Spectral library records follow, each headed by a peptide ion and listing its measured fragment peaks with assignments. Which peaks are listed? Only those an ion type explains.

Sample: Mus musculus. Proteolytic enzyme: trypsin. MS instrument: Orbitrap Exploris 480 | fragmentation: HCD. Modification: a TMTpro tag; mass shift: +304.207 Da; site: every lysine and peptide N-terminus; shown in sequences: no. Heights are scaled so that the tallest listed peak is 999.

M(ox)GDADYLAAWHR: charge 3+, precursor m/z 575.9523
136.077	999	imm Y
158.093	40	y1-NH3
159.093	86	imm W
175.120	376	y1
187.073	51	DA internal
244.095	31	GDA internal
295.153	110	y2-NH3
305.216	109	cleaved tag
312.180	94	y2
320.672	39	y5(2+)
452.253	125	b1
481.234	38	y3-NH3
498.261	148	y3
509.276	55	b2
552.272	37	y4-NH3
560.304	128	b3-CH4SO
569.298	310	y4
623.308	51	y5-NH3
624.302	183	b3
631.343	40	b4-CH4SO
640.335	659	y5
695.340	72	b4
736.395	33	y6-NH3
746.369	382	b5-CH4SO
753.420	280	y6
810.368	597	b5
909.435	96	b6-CH4SO
916.483	86	y7
945.440	43	a6
973.432	195	b6
1031.513	37	y8
Assignment confidence: confident